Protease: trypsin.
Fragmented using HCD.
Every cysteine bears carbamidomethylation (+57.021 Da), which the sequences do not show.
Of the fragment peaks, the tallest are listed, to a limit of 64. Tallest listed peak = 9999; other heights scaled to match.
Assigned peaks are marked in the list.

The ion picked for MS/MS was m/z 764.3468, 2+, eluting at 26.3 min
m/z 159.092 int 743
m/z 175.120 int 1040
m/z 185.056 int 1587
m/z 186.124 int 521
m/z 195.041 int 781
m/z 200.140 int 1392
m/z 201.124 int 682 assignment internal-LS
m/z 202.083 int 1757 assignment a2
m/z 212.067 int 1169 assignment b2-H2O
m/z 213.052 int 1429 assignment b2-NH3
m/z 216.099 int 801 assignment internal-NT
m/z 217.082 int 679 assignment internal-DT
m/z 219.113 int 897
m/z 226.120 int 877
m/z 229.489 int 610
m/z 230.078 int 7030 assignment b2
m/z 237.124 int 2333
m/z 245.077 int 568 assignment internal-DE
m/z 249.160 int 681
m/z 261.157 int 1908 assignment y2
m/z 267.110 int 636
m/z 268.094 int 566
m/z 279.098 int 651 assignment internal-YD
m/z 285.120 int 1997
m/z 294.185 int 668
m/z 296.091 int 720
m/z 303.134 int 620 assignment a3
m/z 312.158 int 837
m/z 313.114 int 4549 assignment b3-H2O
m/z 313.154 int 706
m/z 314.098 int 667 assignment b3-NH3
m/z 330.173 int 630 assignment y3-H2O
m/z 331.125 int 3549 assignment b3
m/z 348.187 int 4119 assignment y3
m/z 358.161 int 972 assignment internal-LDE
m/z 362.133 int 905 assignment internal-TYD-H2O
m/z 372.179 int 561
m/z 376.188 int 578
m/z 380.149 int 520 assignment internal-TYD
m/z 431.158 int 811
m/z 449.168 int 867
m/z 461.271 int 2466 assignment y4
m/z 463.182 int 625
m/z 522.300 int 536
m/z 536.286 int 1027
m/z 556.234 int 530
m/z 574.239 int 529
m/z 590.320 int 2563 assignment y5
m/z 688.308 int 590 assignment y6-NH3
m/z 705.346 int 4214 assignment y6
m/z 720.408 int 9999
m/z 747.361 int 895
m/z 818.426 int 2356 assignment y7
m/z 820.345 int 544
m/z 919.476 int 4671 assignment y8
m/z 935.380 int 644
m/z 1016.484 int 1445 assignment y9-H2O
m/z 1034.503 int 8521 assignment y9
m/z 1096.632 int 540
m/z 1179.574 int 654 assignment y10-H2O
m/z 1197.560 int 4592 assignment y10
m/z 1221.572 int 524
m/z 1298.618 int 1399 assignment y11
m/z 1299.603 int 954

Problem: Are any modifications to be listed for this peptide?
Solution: No, there is none to report.

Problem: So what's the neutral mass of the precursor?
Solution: Result 1526.679 Da; calc: (m/z − 1.00728) × 2.

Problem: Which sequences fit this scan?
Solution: DNTYDTLDELSNK - 99%

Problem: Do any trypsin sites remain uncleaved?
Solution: None present.

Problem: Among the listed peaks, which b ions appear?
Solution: b2 and b3.